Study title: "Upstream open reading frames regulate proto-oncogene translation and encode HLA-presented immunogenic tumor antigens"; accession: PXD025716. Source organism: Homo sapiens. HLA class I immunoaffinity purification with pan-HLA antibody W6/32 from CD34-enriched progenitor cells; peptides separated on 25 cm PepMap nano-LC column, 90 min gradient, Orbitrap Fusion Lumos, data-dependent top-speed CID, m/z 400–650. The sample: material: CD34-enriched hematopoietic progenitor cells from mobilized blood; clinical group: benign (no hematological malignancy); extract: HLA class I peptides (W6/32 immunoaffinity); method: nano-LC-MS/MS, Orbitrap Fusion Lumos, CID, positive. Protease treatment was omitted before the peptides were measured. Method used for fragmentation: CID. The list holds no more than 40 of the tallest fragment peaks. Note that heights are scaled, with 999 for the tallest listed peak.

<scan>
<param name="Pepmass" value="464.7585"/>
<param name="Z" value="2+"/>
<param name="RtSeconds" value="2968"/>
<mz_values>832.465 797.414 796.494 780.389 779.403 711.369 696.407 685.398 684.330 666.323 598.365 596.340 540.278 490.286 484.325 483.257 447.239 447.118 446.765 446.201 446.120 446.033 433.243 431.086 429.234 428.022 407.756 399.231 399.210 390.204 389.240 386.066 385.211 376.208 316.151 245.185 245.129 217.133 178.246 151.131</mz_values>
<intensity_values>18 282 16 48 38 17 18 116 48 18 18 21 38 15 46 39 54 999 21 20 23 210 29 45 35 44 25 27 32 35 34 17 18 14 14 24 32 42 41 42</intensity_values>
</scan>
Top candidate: LPNNTGSIL - 65%; alternatively INPNTSGIL - 30%
Peak identities (best match):
- y2, 245.185
- y4, 389.240
- y5, 490.286
- b5, 540.278
- b7, 684.330
- b8, 797.414
- b7-18, 666.323
- b8-18, 779.403
- b8-17, 780.389